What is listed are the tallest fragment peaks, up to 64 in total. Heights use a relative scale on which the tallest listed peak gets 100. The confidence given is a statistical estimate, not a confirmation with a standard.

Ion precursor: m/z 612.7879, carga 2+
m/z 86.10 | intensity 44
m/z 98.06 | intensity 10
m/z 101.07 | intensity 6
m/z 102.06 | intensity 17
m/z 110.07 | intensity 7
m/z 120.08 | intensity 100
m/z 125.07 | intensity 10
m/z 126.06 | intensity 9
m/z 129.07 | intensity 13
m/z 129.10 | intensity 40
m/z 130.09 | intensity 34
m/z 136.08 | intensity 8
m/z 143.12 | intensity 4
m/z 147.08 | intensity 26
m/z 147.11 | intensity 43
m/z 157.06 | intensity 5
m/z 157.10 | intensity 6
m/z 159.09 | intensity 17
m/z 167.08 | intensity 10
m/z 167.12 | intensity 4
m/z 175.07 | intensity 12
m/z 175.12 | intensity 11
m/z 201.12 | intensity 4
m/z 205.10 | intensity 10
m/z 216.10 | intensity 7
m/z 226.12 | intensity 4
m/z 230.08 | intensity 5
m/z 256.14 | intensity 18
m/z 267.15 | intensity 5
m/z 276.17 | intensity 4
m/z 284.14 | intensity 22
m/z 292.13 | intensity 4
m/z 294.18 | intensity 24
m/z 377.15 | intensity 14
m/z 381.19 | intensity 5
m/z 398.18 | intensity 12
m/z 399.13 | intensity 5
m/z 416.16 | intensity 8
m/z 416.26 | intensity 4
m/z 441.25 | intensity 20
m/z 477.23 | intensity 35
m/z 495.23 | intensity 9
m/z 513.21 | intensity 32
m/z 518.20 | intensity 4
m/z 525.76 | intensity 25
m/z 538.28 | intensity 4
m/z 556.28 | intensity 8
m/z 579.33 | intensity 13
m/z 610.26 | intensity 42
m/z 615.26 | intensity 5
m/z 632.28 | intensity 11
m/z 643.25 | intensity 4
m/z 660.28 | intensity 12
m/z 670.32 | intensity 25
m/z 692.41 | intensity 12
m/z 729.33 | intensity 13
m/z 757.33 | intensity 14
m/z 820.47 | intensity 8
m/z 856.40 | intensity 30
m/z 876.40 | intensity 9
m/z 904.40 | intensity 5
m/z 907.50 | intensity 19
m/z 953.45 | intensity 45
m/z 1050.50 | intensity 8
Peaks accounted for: 147.11 y1, 294.18 y2, 441.25 y3, 556.28 y4, 670.32 y5, 856.40 y6, 953.45 y7, 477.23 y7++, 1050.50 y8, 525.76 y8++, 175.07 b2, 129.10 y1-H2O, 130.09 y1-NH3, 276.17 y2-H2O, 157.06 b2-H2O, 147.08 a2, 230.08 int(ND), 256.14 int(PW-CO), 284.14 int(PW), 377.15 int(NDF), 381.19 int(PPW), 398.18 int(PWN), 416.16 int(WND), 495.23 int(PPWN), 513.21 int(PWND), 610.26 int(PPWND), 660.28 int(PWNDF), 757.33 int(PPWNDF), 120.08 Imm-F, 159.09 Imm-W
Possible sequences: {"SSPPWNDFFK": "99%"}
PTMs: none | Formula: C59H77N13O16 | Backbone bonds with an ion: 8 of 9 | Order not fixed by the main ion series: none
Probably mixed in: FGLSQLYQLR (2+, m/z 612.84): 175.12 y1, 205.10 b2, 416.26 y3, 579.33 y4, 692.41 y5, 820.47 y6, 907.50 y7

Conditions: Sample species: Staphylococcus aureus. Recorded for this sample: strain: SA191REV (sequence type 239); material: cells; medium: LB. Proteolysis: trypsin. The measurements were made on Q Exactive HF.